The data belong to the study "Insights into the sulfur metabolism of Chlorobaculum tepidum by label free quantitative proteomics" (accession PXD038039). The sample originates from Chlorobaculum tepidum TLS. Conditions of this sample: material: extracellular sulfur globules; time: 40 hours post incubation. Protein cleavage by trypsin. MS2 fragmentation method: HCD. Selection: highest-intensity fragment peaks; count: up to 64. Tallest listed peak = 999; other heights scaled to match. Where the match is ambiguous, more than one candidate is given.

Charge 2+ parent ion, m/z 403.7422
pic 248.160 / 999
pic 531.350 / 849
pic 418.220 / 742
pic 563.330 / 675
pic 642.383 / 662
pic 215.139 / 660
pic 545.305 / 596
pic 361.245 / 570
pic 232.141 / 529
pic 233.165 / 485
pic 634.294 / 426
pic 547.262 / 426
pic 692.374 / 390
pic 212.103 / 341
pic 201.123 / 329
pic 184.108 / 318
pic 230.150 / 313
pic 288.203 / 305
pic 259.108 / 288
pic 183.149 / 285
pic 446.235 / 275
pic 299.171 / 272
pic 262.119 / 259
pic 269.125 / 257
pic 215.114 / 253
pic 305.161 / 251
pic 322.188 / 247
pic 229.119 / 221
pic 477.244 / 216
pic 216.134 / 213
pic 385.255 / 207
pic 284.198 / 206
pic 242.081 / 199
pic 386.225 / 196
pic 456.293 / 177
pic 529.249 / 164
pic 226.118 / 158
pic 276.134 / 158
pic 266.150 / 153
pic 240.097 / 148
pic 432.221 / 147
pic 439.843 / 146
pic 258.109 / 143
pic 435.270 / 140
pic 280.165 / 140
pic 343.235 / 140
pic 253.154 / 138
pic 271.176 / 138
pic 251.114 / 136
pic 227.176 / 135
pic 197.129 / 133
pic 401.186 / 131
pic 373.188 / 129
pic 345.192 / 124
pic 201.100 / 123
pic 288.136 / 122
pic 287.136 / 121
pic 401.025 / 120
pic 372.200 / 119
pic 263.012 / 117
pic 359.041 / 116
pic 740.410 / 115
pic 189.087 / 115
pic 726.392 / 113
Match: FQGILTK (confidence 55%)
Measured neutral mass: 805.470 Da
Ions assigned:
pic 248.160 / 999 = y(2)
pic 531.350 / 849 = y(5)
pic 418.220 / 742 = n/a
pic 563.330 / 675 = n/a
pic 642.383 / 662 = y(6)-NH3
pic 215.139 / 660 = n/a
pic 545.305 / 596 = n/a
pic 361.245 / 570 = y(3)
pic 232.141 / 529 = n/a
pic 233.165 / 485 = n/a
pic 634.294 / 426 = n/a
pic 547.262 / 426 = n/a
pic 692.374 / 390 = n/a
pic 212.103 / 341 = n/a
pic 201.123 / 329 = n/a
pic 184.108 / 318 = n/a
pic 230.150 / 313 = y(2)-H2O
pic 288.203 / 305 = n/a
pic 259.108 / 288 = b(2)-NH3
pic 183.149 / 285 = n/a
pic 446.235 / 275 = b(4)
pic 299.171 / 272 = int. QGI
pic 262.119 / 259 = n/a
pic 269.125 / 257 = n/a
pic 215.114 / 253 = n/a
pic 305.161 / 251 = a(3)
pic 322.188 / 247 = n/a
pic 229.119 / 221 = n/a
pic 477.244 / 216 = n/a
pic 216.134 / 213 = n/a
pic 385.255 / 207 = n/a
pic 284.198 / 206 = int. GIL
pic 242.081 / 199 = n/a
pic 386.225 / 196 = n/a
pic 456.293 / 177 = n/a
pic 529.249 / 164 = n/a
pic 226.118 / 158 = n/a
pic 276.134 / 158 = b(2)
pic 266.150 / 153 = n/a
pic 240.097 / 148 = n/a
pic 432.221 / 147 = n/a
pic 439.843 / 146 = n/a
pic 258.109 / 143 = n/a
pic 435.270 / 140 = n/a
pic 280.165 / 140 = n/a
pic 343.235 / 140 = y(3)-H2O
pic 253.154 / 138 = n/a
pic 271.176 / 138 = n/a
pic 251.114 / 136 = n/a
pic 227.176 / 135 = n/a
pic 197.129 / 133 = n/a
pic 401.186 / 131 = n/a
pic 373.188 / 129 = n/a
pic 345.192 / 124 = n/a
pic 201.100 / 123 = n/a
pic 288.136 / 122 = n/a
pic 287.136 / 121 = n/a
pic 401.025 / 120 = n/a
pic 372.200 / 119 = n/a
pic 263.012 / 117 = n/a
pic 359.041 / 116 = n/a
pic 740.410 / 115 = n/a
pic 189.087 / 115 = n/a
pic 726.392 / 113 = n/a